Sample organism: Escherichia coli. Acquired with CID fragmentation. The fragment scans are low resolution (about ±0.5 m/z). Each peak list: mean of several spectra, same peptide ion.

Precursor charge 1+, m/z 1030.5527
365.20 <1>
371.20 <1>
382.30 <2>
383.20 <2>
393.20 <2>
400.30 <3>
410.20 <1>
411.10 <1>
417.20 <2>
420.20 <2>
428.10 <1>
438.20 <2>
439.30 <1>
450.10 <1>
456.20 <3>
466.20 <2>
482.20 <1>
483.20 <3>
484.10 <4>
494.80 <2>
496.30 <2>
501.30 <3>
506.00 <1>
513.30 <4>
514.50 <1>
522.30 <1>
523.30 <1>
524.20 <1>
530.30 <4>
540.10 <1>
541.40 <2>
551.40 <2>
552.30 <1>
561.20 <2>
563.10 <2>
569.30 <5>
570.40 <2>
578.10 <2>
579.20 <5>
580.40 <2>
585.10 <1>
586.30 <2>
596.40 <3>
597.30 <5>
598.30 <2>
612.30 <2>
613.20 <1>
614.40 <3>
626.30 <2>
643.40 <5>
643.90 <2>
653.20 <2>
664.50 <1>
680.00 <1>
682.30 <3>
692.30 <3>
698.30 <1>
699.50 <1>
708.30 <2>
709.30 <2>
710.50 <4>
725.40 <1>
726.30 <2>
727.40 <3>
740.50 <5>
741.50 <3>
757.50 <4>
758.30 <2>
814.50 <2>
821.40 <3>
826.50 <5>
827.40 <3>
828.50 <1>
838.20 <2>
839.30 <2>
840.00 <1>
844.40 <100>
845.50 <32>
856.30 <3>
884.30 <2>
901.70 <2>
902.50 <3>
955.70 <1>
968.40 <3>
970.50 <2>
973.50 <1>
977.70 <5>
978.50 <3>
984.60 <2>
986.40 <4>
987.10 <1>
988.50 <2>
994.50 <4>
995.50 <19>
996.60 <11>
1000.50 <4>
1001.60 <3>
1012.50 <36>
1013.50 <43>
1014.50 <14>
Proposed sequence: GESNILLER
ID confidence: 0.99
PTMs: none; Calculated monoisotopic mass: 1029.5455 Da; Order taken from the database: G1-E2, S3-R9
Assigned peaks:
844.40: y7
845.50: y7 13C
1012.50: precursor-H2O
1013.50: precursor-NH3